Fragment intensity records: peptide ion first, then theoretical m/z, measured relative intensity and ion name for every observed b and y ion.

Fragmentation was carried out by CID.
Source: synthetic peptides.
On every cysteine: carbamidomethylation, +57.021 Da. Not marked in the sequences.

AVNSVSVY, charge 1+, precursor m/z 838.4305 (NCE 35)
- peak 285.156 I=4 (b3)
- peak 372.188 I=11 (b4)
- peak 471.256 I=63 (b5)
- peak 554.282 I=4 (y5)
- peak 558.288 I=44 (b6)
- peak 657.357 I=100 (b7)
- peak 668.325 I=15 (y6)

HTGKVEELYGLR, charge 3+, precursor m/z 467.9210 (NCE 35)
- peak 175.119 I=8 (y1)
- peak 239.114 I=11 (b2)
- peak 254.648 I=6 (y4^2)
- peak 288.203 I=3 (y2)
- peak 311.190 I=3 (y5^2)
- peak 326.674 I=6 (b6^2)
- peak 345.224 I=50 (y3)
- peak 391.196 I=6 (b7^2)
- peak 424.230 I=22 (b4)
- peak 440.232 I=3 (y7^2)
- peak 447.738 I=17 (b8^2)
- peak 489.766 I=3 (y8^2)
- peak 508.288 I=100 (y4)
- peak 529.269 I=6 (b9^2)
- peak 553.814 I=6 (y9^2)
- peak 582.325 I=33 (y10^2)
- peak 614.322 I=6 (b11^2)
- peak 621.372 I=42 (y5)
- peak 632.848 I=67 (y11^2)
- peak 652.341 I=3 (b6)
- peak 750.414 I=31 (y6)
- peak 879.457 I=14 (y7)
- peak 978.525 I=8 (y8)

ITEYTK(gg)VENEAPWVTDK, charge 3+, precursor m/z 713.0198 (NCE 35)
- peak 215.139 I=4 (b2)
- peak 262.140 I=2 (y2)
- peak 344.182 I=3 (b3)
- peak 363.187 I=14 (y3)
- peak 373.198 I=19 (y6^2)
- peak 408.716 I=5 (y7^2)
- peak 425.719 I=4 (b6^2)
- peak 462.256 I=7 (y4)
- peak 475.253 I=9 (b7^2)
- peak 507.245 I=7 (b4)
- peak 530.259 I=8 (y9^2)
- peak 539.774 I=6 (b8^2)
- peak 594.780 I=12 (y10^2)
- peak 596.796 I=5 (b9^2)
- peak 608.293 I=3 (b5)
- peak 644.314 I=14 (y11^2)
- peak 648.335 I=6 (y5)
- peak 661.317 I=29 (b10^2)
- peak 696.836 I=44 (b11^2)
- peak 745.388 I=100 (y6)
- peak 765.383 I=19 (y12^2)
- peak 815.907 I=16 (y13^2)
- peak 816.425 I=63 (y7)
- peak 838.402 I=2 (b13^2)
- peak 850.430 I=11 (b6)
- peak 887.936 I=4 (b14^2)
- peak 897.439 I=40 (y14^2)
- peak 938.460 I=3 (b15^2)
- peak 945.468 I=8 (y8)
- peak 949.499 I=12 (b7)
- peak 961.960 I=57 (y15^2)
- peak 995.973 I=4 (b16^2)
- peak 1012.484 I=44 (y16^2)
- peak 1059.510 I=13 (y9)
- peak 1078.542 I=6 (b8)
- peak 1188.553 I=5 (y10)
- peak 1321.627 I=1 (b10)
- peak 1392.664 I=4 (b11)

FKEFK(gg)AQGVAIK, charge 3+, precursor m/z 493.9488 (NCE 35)
- peak 147.113 I=4 (y1)
- peak 215.655 I=1 (y4^2)
- peak 260.197 I=7 (y2)
- peak 276.171 I=21 (b2)
- peak 276.644 I=4 (b4^2)
- peak 308.195 I=3 (y6^2)
- peak 331.234 I=20 (y3)
- peak 343.713 I=10 (y7^2)
- peak 397.713 I=61 (b5^2)
- peak 405.213 I=16 (b3)
- peak 430.302 I=9 (y4)
- peak 433.232 I=48 (b6^2)
- peak 464.782 I=35 (y8^2)
- peak 487.324 I=100 (y5)
- peak 525.772 I=6 (b8^2)
- peak 538.317 I=13 (y9^2)
- peak 552.282 I=26 (b4)
- peak 575.306 I=8 (b9^2)
- peak 602.838 I=15 (y10^2)
- peak 610.825 I=19 (b10^2)
- peak 615.382 I=44 (y6)
- peak 666.885 I=10 (y11^2)
- peak 667.367 I=35 (b11^2)
- peak 686.420 I=58 (y7)
- peak 794.420 I=13 (b5)
- peak 865.457 I=7 (b6)

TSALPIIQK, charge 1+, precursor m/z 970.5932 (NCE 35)
- peak 373.208 I=3 (b4)
- peak 388.255 I=14 (y3)
- peak 470.261 I=9 (b5)
- peak 501.340 I=3 (y4)
- peak 583.345 I=19 (b6)
- peak 598.392 I=100 (y5)
- peak 696.429 I=14 (b7)
- peak 711.476 I=18 (y6)
- peak 782.513 I=9 (y7)
- peak 824.488 I=8 (b8)
- peak 869.545 I=1 (y8)

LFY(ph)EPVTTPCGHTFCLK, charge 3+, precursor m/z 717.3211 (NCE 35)
- peak 261.160 I=5 (b2)
- peak 420.228 I=2 (y3)
- peak 504.189 I=13 (b3)
- peak 511.731 I=2 (y8^2)
- peak 560.257 I=37 (y9^2)
- peak 567.296 I=3 (y4)
- peak 610.781 I=13 (y10^2)
- peak 633.232 I=21 (b4)
- peak 661.305 I=12 (y11^2)
- peak 668.344 I=7 (y5)
- peak 730.285 I=2 (b5)
- peak 741.810 I=3 (b12^2)
- peak 759.366 I=40 (y13^2)
- peak 792.334 I=1 (b13^2)
- peak 805.403 I=3 (y6)
- peak 823.887 I=11 (y14^2)
- peak 829.353 I=8 (b6)
- peak 862.424 I=4 (y7)
- peak 865.868 I=1 (b14^2)
- peak 930.401 I=4 (b7)
- peak 945.883 I=100 (b15^2)
- peak 1002.425 I=4 (b16^2)
- peak 1018.936 I=4 (y16^2)
- peak 1022.455 I=2 (y8)
- peak 1031.448 I=3 (b8)
- peak 1119.507 I=19 (y9)
- peak 1220.555 I=3 (y10)
- peak 1288.532 I=1 (b10)
- peak 1321.603 I=4 (y11)

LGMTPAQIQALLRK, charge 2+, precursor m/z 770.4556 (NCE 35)
- peak 302.153 I=2 (b3)
- peak 303.214 I=5 (y2)
- peak 403.201 I=6 (b4)
- peak 416.298 I=6 (y3)
- peak 485.314 I=3 (y8^2)
- peak 500.254 I=1 (b5)
- peak 520.832 I=1 (y9^2)
- peak 529.382 I=9 (y4)
- peak 569.359 I=86 (y10^2)
- peak 571.291 I=3 (b6)
- peak 600.419 I=13 (y5)
- peak 619.883 I=36 (y11^2)
- peak 685.403 I=17 (y12^2)
- peak 697.403 I=10 (b13^2)
- peak 699.349 I=3 (b7)
- peak 713.914 I=12 (y13^2)
- peak 728.478 I=29 (y6)
- peak 812.433 I=3 (b8)
- peak 841.562 I=20 (y7)
- peak 940.492 I=3 (b9)
- peak 969.620 I=15 (y8)
- peak 1011.529 I=4 (b10)
- peak 1040.657 I=9 (y9)
- peak 1124.613 I=4 (b11)
- peak 1137.710 I=100 (y10)
- peak 1237.697 I=3 (b12)
- peak 1238.758 I=6 (y11)
- peak 1393.798 I=3 (b13)

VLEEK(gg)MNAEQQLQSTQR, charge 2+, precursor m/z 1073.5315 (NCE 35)
- peak 303.178 I=3 (y2)
- peak 342.202 I=2 (b3)
- peak 404.225 I=23 (y3)
- peak 471.245 I=8 (b4)
- peak 491.257 I=95 (y4)
- peak 559.283 I=4 (y9^2)
- peak 619.316 I=98 (y5)
- peak 643.806 I=1 (b10^2)
- peak 651.823 I=3 (y11^2)
- peak 713.383 I=32 (b5)
- peak 717.344 I=2 (y12^2)
- peak 732.400 I=87 (y6)
- peak 764.377 I=1 (b12^2)
- peak 828.406 I=1 (b13^2)
- peak 838.413 I=42 (y13^2)
- peak 844.423 I=43 (b6)
- peak 860.458 I=70 (y7)
- peak 871.923 I=2 (b14^2)
- peak 902.934 I=35 (y14^2)
- peak 958.466 I=51 (b7)
- peak 967.455 I=42 (y15^2)
- peak 988.517 I=94 (y8)
- peak 1023.997 I=8 (y16^2)
- peak 1029.503 I=42 (b8)
- peak 1117.560 I=91 (y9)
- peak 1158.546 I=38 (b9)
- peak 1188.597 I=68 (y10)
- peak 1286.604 I=35 (b10)
- peak 1302.640 I=100 (y11)
- peak 1414.663 I=26 (b11)
- peak 1433.680 I=75 (y12)
- peak 1527.747 I=40 (b12)
- peak 1655.806 I=48 (b13)
- peak 1675.818 I=6 (y13)
- peak 1742.838 I=11 (b14)
- peak 1843.885 I=6 (b15)
- peak 1933.903 I=1 (y15)
- peak 1971.944 I=10 (b16)

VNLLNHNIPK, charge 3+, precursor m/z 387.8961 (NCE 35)
- peak 214.119 I=13 (b2)
- peak 244.166 I=3 (y2)
- peak 304.679 I=1 (y5^2)
- peak 327.203 I=4 (b3)
- peak 361.701 I=26 (y6^2)
- peak 418.243 I=25 (y7^2)
- peak 471.293 I=1 (y4)
- peak 474.785 I=100 (y8^2)
- peak 531.806 I=40 (y9^2)

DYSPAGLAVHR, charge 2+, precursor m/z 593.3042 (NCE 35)
- peak 175.119 I=6 (y1)
- peak 279.098 I=14 (b2)
- peak 298.187 I=4 (y5^2)
- peak 312.178 I=11 (y2)
- peak 326.698 I=3 (y6^2)
- peak 362.217 I=3 (y7^2)
- peak 366.130 I=11 (b3)
- peak 411.246 I=100 (y3)
- peak 454.259 I=63 (y9^2)
- peak 482.283 I=26 (y4)
- peak 506.248 I=1 (b10^2)
- peak 534.219 I=13 (b5)
- peak 535.791 I=60 (y10^2)
- peak 652.389 I=24 (y6)
- peak 704.325 I=5 (b7)
- peak 723.426 I=10 (y7)
- peak 775.362 I=4 (b8)
- peak 820.479 I=51 (y8)
- peak 874.430 I=3 (b9)
- peak 907.511 I=9 (y9)
- peak 1011.489 I=6 (b10)

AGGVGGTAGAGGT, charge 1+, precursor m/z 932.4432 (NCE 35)
- peak 362.167 I=7 (y5)
- peak 433.204 I=21 (y6)
- peak 500.246 I=10 (b7)
- peak 534.252 I=17 (y7)
- peak 571.283 I=31 (b8)
- peak 591.273 I=28 (y8)
- peak 628.305 I=17 (b9)
- peak 648.295 I=100 (y9)
- peak 699.342 I=83 (b10)
- peak 747.363 I=21 (y10)
- peak 756.363 I=41 (b11)
- peak 804.385 I=72 (y11)
- peak 813.385 I=59 (b12)
- peak 861.406 I=7 (y12)

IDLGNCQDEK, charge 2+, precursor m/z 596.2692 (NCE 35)
- peak 229.118 I=16 (b2)
- peak 276.155 I=11 (y2)
- peak 342.202 I=8 (b3)
- peak 391.182 I=14 (y3)
- peak 397.161 I=4 (y6^2)
- peak 399.224 I=3 (b4)
- peak 425.672 I=2 (y7^2)
- peak 482.214 I=100 (y8^2)
- peak 513.267 I=10 (b5)
- peak 519.241 I=10 (y4)
- peak 539.727 I=10 (y9^2)
- peak 673.297 I=3 (b6)
- peak 679.272 I=23 (y5)
- peak 793.315 I=23 (y6)
- peak 801.356 I=7 (b7)
- peak 850.336 I=77 (y7)
- peak 916.383 I=17 (b8)
- peak 963.420 I=44 (y8)
- peak 1045.426 I=11 (b9)
- peak 1078.447 I=15 (y9)